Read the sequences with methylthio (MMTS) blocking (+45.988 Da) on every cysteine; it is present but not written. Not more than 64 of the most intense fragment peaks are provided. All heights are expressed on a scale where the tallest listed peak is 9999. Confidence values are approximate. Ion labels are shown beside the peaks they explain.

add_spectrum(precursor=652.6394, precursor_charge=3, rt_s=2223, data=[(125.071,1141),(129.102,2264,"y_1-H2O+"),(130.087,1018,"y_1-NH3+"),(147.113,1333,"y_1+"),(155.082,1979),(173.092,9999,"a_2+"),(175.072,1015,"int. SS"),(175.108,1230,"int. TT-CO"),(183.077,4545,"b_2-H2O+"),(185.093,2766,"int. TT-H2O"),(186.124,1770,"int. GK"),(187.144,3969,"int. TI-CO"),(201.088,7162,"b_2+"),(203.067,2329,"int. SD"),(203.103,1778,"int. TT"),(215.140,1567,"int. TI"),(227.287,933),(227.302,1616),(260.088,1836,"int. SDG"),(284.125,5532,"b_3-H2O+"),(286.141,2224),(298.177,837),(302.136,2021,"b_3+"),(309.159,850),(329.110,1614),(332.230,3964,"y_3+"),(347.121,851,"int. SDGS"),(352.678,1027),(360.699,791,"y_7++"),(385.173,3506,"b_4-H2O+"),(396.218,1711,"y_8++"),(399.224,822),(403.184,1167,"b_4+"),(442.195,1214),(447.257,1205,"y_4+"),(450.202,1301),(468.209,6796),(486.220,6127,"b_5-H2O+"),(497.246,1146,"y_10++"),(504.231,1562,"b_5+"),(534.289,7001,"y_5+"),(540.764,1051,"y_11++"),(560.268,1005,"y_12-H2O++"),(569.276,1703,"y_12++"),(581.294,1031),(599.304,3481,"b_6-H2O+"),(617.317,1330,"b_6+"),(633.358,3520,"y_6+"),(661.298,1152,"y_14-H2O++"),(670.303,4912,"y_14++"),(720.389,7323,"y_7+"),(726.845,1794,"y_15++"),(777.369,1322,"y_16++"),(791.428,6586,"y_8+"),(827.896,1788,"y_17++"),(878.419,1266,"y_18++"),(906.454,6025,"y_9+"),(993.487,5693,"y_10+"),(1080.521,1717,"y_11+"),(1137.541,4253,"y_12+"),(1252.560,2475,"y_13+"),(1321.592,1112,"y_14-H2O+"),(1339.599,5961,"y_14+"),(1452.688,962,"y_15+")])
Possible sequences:
#1 (+26.02)-SSTTTISDGSSDASVSDGKK (prob. 90%)
Mods: an acetaldehyde adduct on the N-terminus | Matched intensity: 86% | Bond coverage: 17 of 19 | Stretches of unproven order: S1-S2, G18-K19

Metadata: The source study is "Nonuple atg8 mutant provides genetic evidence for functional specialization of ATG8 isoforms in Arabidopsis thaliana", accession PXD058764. Sample: Arabidopsis thaliana. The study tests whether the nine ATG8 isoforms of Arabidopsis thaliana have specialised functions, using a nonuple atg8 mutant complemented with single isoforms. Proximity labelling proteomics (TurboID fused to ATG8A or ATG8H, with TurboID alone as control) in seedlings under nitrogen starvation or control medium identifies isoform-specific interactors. Proteins were subjected to digestion with trypsin. Spectra were acquired by HCD fragmentation; the instrument was Orbitrap Exploris 480.